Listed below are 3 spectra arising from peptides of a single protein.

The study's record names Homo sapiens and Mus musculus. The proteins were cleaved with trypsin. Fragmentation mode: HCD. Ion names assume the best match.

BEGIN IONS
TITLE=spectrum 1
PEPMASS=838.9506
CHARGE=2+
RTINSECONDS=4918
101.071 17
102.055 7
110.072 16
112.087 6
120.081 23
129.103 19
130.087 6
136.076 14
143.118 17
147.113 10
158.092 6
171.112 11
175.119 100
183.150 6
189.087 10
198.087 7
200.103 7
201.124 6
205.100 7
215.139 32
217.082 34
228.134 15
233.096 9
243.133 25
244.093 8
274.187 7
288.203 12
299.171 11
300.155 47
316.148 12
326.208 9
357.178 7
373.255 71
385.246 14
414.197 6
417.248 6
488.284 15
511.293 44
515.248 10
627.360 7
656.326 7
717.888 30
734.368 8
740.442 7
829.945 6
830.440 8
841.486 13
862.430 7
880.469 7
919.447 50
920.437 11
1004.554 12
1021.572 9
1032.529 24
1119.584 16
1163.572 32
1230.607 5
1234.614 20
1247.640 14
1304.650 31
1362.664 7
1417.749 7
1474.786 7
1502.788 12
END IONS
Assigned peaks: {"y1": 175.12, "y2": 274.19, "y3": 373.26, "y4": 488.28, "y8": 1021.57, "y8(2+)": 511.29, "y12(2+)": 717.89, "b2": 243.13, "b3": 300.16, "b6": 656.33, "b8": 920.44, "b11": 1304.65, "b13": 1502.79, "y1-NH3": 158.09, "y5-NH3": 627.36, "y6-NH3": 740.44, "y7-NH3": 841.49, "y8-NH3": 1004.55, "y9-NH3": 1119.58, "y10-NH3": 1247.64, "y12-NH3": 1417.75, "a2": 215.14, "a13": 1474.79, "prec-H2O(2+)": 829.95, "prec-NH3(2+)": 830.44, "int(GL-CO)": 143.12, "int(GL)": 171.11, "int(QD)": 244.09, "int(GLQ)": 299.17, "int(LQD)": 357.18, "int(GLQD)": 414.20, "Q immonium": 101.07, "E immonium": 102.06, "R-NH3 immonium": 112.09, "Y immonium": 136.08}
Interpretation: IEGLQDYTIRDVVR [99%]

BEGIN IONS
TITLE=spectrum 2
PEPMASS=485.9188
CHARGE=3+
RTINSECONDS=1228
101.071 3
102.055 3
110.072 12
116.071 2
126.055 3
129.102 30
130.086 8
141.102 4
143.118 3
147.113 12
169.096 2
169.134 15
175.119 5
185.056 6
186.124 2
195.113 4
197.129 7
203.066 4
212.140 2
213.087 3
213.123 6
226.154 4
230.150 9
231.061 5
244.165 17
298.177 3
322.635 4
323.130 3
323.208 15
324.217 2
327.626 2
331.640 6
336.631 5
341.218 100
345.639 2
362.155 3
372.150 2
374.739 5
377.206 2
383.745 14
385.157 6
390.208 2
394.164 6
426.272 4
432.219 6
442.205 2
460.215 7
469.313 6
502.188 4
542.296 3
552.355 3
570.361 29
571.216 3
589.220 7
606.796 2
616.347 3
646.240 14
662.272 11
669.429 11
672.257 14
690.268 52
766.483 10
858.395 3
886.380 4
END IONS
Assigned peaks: {"y1": 147.11, "y2": 244.17, "y3": 341.22, "y4": 469.31, "y5": 570.36, "y6": 669.43, "y7": 766.48, "y7(2+)": 383.75, "b2": 231.06, "b4": 502.19, "b5": 589.22, "b6": 690.27, "b6(2+)": 345.64, "b7(2+)": 394.16, "b11(2+)": 606.80, "y1-H2O": 129.10, "y1-NH3": 130.09, "y2-H2O": 226.15, "y3-H2O": 323.21, "y5-H2O": 552.36, "y7-H2O(2+)": 374.74, "b5-H2O": 571.22, "b6-H2O": 672.26, "b6-H2O(2+)": 336.63, "b7-H2O(2+)": 385.16, "a2": 203.07, "a6": 662.27, "int(PV-CO)": 169.13, "int(PP)": 195.11, "int(PV)": 197.13, "int(TK-H2O)": 212.14, "int(TK)": 230.15, "int(TPV)": 298.18, "int(PVTK)": 426.27, "int(DRST)": 460.22}
Interpretation: DDDRSTPVTKPPK [99%]

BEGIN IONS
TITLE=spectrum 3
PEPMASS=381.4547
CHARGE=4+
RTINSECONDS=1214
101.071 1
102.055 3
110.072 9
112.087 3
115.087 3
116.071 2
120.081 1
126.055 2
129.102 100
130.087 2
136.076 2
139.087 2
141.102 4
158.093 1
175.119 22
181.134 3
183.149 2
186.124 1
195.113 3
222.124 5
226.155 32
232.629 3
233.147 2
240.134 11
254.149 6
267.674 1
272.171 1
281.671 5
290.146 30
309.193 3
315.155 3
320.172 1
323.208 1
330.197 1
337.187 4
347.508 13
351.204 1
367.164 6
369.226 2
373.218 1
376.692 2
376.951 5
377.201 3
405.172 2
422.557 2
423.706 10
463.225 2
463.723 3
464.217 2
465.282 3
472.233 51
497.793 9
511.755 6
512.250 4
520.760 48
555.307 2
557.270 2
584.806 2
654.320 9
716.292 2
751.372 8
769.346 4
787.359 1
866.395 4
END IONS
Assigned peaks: {"y1": 175.12, "y2": 290.15, "y3": 405.17, "y6(2+)": 367.16, "y7(2+)": 423.71, "y8(2+)": 472.23, "y8(3+)": 315.16, "y9(2+)": 520.76, "y9(3+)": 347.51, "y10(2+)": 584.81, "y11(3+)": 422.56, "y1-NH3": 158.09, "y6-NH3": 716.29, "y8-H2O(2+)": 463.23, "y8-NH3(2+)": 463.72, "y9-H2O(2+)": 511.76, "y9-NH3(2+)": 512.25, "b2-H2O": 240.13, "b3-H2O": 337.19, "b4-H2O": 465.28, "b4-H2O(2+)": 233.15, "b5-H2O(2+)": 281.67, "b6-H2O(2+)": 330.20, "a1": 102.06, "prec-H2O(4+)": 376.95, "prec-NH3(4+)": 377.20, "int(PP)": 195.11, "int(KP)": 226.16, "int(PKP)": 323.21, "int(PLGRDD)": 654.32, "R-NH3 immonium": 112.09}
Interpretation: EKPKPPLGRDDDR [99%]

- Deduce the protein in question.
  LOC72520 protein (LOC72520, Q811J2, Mus musculus).

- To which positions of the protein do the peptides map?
  EKPKPPLGRDDDR (169-181), DDDRSTPVTKPPK (178-190), IEGLQDYTIRDVVR (460-473).

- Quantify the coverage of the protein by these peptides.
  7% (36 of 496 residues).